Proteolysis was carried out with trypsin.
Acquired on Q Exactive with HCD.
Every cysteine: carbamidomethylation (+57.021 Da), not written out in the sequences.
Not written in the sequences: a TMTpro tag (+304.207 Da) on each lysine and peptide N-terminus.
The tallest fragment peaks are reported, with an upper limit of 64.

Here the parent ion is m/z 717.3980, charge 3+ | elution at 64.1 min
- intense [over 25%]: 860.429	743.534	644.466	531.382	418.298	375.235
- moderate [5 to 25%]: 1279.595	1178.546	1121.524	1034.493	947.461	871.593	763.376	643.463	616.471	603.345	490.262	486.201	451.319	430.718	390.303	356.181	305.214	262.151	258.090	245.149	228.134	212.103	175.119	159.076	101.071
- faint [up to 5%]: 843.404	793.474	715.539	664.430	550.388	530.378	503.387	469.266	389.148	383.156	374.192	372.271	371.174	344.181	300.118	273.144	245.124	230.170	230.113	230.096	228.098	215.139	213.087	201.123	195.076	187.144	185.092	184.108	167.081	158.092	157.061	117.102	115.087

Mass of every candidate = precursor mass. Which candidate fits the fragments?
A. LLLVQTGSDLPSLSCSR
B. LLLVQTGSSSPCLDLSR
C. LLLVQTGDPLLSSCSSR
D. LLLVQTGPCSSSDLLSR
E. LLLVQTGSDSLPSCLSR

B, that is, LLLVQTGSSSPCLDLSR. Matches (b and y ions) = 11 for A, 18 for B, 10 for C, 12 for D and 12 for E.

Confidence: almost certain, 99%
Fragment ions:
m/z 101.07: Q immonium
m/z 158.09: y1-NH3
m/z 159.08: int. TG
m/z 167.08: int. SP-H2O
m/z 175.12: y1
m/z 185.09: int. SP
m/z 201.12: int. LS
m/z 212.10: int. QT-H2O
m/z 228.13: int. VQ
m/z 230.10: int. PC-CO
m/z 230.11: int. QT
m/z 245.12: y2-NH3
m/z 258.09: int. PC
m/z 262.15: y2
m/z 305.21: intact tag
m/z 371.17: int. PCL
m/z 375.24: y3
m/z 389.15: int. CLD
m/z 390.30: a1
m/z 418.30: b1
m/z 430.72: y7++
m/z 486.20: int. PCLD
m/z 490.26: y4
m/z 503.39: a2
m/z 531.38: b2
m/z 603.35: y5
m/z 616.47: a3
m/z 644.47: b3
m/z 715.54: a4
m/z 743.53: b4
m/z 763.38: y6
m/z 843.40: y7-NH3
m/z 860.43: y7
m/z 871.59: b5
m/z 947.46: y8
m/z 1034.49: y9
m/z 1121.52: y10
m/z 1178.55: y11
m/z 1279.60: y12